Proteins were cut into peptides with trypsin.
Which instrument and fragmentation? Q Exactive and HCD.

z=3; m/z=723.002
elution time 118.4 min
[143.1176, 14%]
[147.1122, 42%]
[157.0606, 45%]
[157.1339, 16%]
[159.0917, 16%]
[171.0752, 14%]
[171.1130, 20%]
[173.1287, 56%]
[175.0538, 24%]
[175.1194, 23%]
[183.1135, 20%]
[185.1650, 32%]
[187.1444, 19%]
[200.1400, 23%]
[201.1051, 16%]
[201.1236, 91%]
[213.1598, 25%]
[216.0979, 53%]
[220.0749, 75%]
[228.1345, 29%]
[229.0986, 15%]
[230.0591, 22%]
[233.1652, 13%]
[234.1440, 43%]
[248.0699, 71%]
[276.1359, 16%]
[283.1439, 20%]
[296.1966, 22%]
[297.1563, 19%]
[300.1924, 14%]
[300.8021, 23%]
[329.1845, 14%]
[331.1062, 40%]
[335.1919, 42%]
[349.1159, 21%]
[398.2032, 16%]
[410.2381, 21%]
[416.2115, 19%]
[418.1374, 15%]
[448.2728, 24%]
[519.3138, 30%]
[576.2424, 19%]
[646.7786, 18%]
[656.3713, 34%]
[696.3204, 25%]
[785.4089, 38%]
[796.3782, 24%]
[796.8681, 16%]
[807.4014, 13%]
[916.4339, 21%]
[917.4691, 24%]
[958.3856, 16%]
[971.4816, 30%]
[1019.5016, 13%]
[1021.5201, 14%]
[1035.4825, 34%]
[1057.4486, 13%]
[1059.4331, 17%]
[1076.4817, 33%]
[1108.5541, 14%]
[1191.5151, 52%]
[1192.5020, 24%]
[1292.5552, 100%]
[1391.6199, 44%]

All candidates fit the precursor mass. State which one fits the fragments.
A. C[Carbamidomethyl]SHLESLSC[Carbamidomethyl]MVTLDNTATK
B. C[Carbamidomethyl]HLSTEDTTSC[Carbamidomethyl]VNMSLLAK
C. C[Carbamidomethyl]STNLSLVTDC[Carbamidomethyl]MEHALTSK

Result: C, C[Carbamidomethyl]STNLSLVTDC[Carbamidomethyl]MEHALTSK. Ion matches (b and y): 2 for A, 1 for B and 17 for C.

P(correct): 0.99
Assignments:
1292.56,y(11)
201.12,internal LS
220.07,a(2)
248.07,b(2)
173.13,internal LS-CO
216.10,internal TN
1191.52,y(10)
1391.62,y(12)
234.14,y(2)
147.11,y(1)
335.19,y(3)
331.11,b(3)-H2O
785.41,y(7)
656.37,y(6)
1076.48,y(9)
185.17,internal LV-CO
519.31,y(5)
228.13,internal NL
696.32,y(12)²⁺
213.16,internal LV
796.38,y(14)²⁺
448.27,y(4)
200.14,internal NL-CO
230.06,b(2)-H2O
349.12,b(3)
183.11,internal LS-H2O
576.24,b(5)
416.21,internal STNL
646.78,y(11)²⁺
159.09,y(3)-H2O²⁺
300.19,internal SLV